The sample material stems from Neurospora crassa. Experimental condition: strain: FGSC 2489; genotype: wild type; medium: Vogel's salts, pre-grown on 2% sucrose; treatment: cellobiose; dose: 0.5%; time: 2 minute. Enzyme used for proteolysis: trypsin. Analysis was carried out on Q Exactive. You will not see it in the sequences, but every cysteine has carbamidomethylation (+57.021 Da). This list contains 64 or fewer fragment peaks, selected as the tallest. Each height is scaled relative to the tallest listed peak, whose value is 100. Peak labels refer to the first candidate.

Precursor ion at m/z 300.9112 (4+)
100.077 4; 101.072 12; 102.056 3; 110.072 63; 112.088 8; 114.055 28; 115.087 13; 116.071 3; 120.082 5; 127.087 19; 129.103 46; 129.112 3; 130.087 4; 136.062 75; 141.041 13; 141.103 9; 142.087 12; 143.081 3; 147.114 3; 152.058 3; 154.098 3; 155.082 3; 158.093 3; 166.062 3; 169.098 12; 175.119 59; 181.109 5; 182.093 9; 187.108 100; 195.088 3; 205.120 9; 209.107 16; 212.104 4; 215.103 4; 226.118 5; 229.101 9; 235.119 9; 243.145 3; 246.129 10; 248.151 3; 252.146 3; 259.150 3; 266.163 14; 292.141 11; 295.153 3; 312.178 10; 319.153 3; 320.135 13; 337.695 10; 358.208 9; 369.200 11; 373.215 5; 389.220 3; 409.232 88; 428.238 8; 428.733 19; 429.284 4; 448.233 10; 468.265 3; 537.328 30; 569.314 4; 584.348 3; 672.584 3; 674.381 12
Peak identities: 175.119 y1+ +R, 312.178 y2+ +H, 409.232 y3+ +P, 205.120 y3++, 537.328 y4+ +K, 674.381 y5+ +H, 337.695 y5++, 373.215 y6++ +A, 114.055 b1+ +(+42.01)-A, 158.093 y1-NH3+, 295.153 y2-NH3+, 428.733 y7-NH3++, 101.072 immonium Q, 110.072 immonium H, 112.088 immonium R-NH3, 129.112 immonium R
Best match: (+42.01)-ADVQAHKPHR (confidence 0.99)
PTMs: acetylation on the N-terminus
Elemental formula: C51H81N19O15
Calculated mass: 1199.6160 Da
Bond coverage: 7 of 9
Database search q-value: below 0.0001
Organism: Neurospora crassa
Order not fixed by the main ion series: D2-Q4